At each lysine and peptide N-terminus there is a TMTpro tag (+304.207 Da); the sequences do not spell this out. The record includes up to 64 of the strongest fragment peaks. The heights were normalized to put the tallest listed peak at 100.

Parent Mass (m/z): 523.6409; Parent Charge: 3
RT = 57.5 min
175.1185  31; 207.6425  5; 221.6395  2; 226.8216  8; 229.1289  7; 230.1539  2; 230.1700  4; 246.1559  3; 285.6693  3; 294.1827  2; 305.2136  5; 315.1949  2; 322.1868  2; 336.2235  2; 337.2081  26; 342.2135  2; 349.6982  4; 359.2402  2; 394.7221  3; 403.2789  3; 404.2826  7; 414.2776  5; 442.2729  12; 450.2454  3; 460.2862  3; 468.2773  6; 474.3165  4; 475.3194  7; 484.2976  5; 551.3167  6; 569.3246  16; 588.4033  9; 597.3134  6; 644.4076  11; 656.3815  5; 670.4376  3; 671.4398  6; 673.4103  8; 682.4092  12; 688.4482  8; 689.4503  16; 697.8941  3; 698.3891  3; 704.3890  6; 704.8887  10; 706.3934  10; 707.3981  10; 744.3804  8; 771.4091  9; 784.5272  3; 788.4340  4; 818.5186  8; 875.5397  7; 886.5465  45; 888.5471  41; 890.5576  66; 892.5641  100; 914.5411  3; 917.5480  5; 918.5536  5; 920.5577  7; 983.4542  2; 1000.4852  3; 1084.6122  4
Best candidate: YTLVDTAGLRR
ID confidence: confident
Formula: C63[13C]7H118N18[15N]2O20
Calculated monoisotopic mass: 1567.9007 Da
Precursor error: +0.1 ppm
Intensity explained: 22%
Species: Bdellovibrio bacteriovorus
Identified fragments:
- y1, 175.12
- y6^2, 337.21
- b2, 569.32
- b3, 682.41
- y7-17, 771.41
- y6, 673.41
- b1, 468.28
- y10^2, 551.32
- y4-17, 484.30
- y6-17, 656.38
- whole tag, 305.21
- y7, 788.43
- y10-17, 1084.61
- y7^2, 394.72
- b10^2, 697.89
Probable second peptide in the scan: VAITIAR (2+, m/z 524.35): y2 246.16, y3 359.24, y4 460.29, b2 475.32, b3 588.40, y6 644.41, b4 689.45

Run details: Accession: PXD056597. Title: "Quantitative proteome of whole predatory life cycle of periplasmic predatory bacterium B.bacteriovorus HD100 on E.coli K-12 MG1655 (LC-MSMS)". The sample under study is from Bdellovibrio bacteriovorus HD100. Conditions of this sample: strain: HD100 and K-12 MG1655; material: cell pellet; genotype: wild type; medium: Ca/HEPES buffer. Digest: trypsin. Acquired on Orbitrap Fusion Lumos.